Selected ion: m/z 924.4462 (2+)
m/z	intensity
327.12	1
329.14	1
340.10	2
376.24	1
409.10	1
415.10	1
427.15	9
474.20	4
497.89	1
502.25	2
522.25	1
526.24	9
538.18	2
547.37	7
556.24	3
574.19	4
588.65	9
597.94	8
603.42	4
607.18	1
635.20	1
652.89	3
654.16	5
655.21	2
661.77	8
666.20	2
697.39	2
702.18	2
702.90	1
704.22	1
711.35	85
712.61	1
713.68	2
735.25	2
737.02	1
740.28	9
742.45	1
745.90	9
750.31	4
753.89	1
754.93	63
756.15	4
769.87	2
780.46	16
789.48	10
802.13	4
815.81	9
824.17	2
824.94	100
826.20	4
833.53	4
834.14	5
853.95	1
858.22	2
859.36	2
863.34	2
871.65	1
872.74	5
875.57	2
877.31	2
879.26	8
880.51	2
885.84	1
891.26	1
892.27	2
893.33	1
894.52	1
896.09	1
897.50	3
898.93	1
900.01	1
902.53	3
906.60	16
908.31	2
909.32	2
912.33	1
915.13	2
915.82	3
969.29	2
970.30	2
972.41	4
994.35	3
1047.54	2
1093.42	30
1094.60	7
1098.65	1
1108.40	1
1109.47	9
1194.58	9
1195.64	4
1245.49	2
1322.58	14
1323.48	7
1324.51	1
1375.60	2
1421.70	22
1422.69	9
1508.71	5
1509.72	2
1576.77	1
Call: (tmt)-NASTFEDVTQVSSAY - near certain
PTMs: a TMT 6/10/11-plex tag on the N-terminus; Precursor mass error: -0.5 ppm; Matched intensity: 25%; Bonds covered: 9 of 14; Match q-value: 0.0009; Source protein: Src substrate cortactin (CTTN, Q14247); Location: 320-334; Protein's organism: Homo sapiens; Termini: one end was not made by the enzyme; Order taken from the database: N1-T4, S13-Y15
Assignments: 427.15 is y4; 526.24 is y5; 654.16 is y6; 969.29 is y9; 603.42 is b4; 750.31 is b5; 879.26 is b6; 994.35 is b7; 1093.42 is b8; 1194.58 is b9; 1322.58 is b10; 1421.70 is b11; 1508.71 is b12; 474.20 is a3; 655.21 is y6 M+1; 970.30 is y9 M+1; 1094.60 is b8 M+1; 1195.64 is b9 M+1; 1323.48 is b10 M+1; 1422.69 is b11 M+1; 1509.72 is b12 M+1

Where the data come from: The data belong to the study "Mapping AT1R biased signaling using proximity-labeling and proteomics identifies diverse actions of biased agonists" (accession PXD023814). This sample is of Homo sapiens origin. Sample conditions: material: cells (streptavidin-enriched proximity-labeled proteins); genotype: doxycycline-inducible AT1R-APEX overexpression; extract: biotin-streptavidin enrichment; method: TMT multiplexed labeling, Orbitrap. Proteolysis: trypsin. These are CID spectra. Fragments were measured at unit resolution, so match them within 0.5 m/z.